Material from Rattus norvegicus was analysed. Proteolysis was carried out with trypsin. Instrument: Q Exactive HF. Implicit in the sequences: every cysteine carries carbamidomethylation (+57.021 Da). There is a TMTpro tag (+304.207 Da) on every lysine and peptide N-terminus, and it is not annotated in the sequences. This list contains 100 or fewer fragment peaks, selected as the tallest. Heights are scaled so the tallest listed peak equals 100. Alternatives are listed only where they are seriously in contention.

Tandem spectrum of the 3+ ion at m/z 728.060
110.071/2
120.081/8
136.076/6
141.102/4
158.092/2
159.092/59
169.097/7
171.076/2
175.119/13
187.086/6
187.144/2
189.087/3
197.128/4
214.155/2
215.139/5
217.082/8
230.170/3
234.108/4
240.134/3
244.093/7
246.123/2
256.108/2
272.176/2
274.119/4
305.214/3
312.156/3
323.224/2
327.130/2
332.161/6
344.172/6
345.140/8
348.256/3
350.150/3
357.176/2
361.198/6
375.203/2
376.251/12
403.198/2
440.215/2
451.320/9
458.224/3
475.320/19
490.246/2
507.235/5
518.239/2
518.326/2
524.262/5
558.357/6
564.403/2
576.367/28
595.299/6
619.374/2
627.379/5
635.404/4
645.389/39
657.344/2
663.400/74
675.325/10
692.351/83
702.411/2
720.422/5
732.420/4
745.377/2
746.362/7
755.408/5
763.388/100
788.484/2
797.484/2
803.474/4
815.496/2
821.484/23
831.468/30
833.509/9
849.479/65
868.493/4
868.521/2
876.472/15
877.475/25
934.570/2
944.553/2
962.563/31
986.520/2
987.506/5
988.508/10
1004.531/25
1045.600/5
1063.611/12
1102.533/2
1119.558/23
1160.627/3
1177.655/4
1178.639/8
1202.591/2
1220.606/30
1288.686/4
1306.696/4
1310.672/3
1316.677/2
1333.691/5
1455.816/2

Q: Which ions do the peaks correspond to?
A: y1 +R 175.119 | y2 +W 361.198 | y3 +Y 524.262 | y4 +A 595.299 | y5 +P 692.351 | y6 +A 763.388 | y7 +I 876.472 | y8 +Q 1004.531 | y9 +D 1119.558 | y10 +T 1220.606 | y11 +L 1333.691 | b1 +A 376.251 | b2 +V 475.320 | b3 +T 576.367 | b4 +S 663.400 | b5 +W 849.479 | b6 +L 962.563 | b7 +T 1063.611 | b8 +D 1178.639 | b9 +Q 1306.696 | y1-NH3 158.092 | y2-NH3 344.172 | y3-NH3 507.235 | y5-NH3 675.325 | y6-NH3 746.362 | y8-NH3 987.506 | y9-NH3 1102.533 | y10-H2O 1202.591 | b3-H2O 558.357 | b4-H2O 645.389 | b5-H2O 831.468 | b6-H2O 944.553 | b7-H2O 1045.600 | b8-H2O 1160.627 | b9-H2O 1288.686 | a1 348.256 | a4 635.404 | a5 821.484 | a6 934.570 | int(AP-CO) 141.102 | int(AP) 169.097 | int(TS-H2O) 171.076 | int(LT-CO) 187.144 | int(TS) 189.087 | int(LT-H2O) 197.128 | int(LT) 215.139 | int(TD) 217.082 | int(APA) 240.134 | int(DQ) 244.093 | int(SW-CO) 246.123 | int(SW-H2O) 256.108 | int(SW) 274.119 | int(TDQ-H2O) 327.130 | int(PAY) 332.161 | int(TDQ) 345.140 | int(YW) 350.150 | int(DQI) 357.176 | int(APAY) 403.198 | int(LTDQ) 458.224 | int(PAYW) 518.239 | imm(Y) 136.076 | imm(W) 159.092 | tag ion 305.214

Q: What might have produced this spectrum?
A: AVTSWLTDQIAPAYWR, probability 99%

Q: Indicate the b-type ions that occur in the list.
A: b1, b2, b3, b4, b5, b6, b7, b8 and b9.

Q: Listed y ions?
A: y1, y2, y3, y4, y5, y6, y7, y8, y9, y10 and y11.

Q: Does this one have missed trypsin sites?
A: No site was missed.

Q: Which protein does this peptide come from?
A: Zinc finger FYVE domain-containing protein 1 (Zfyve1, D4A3T4), residues 581 to 596.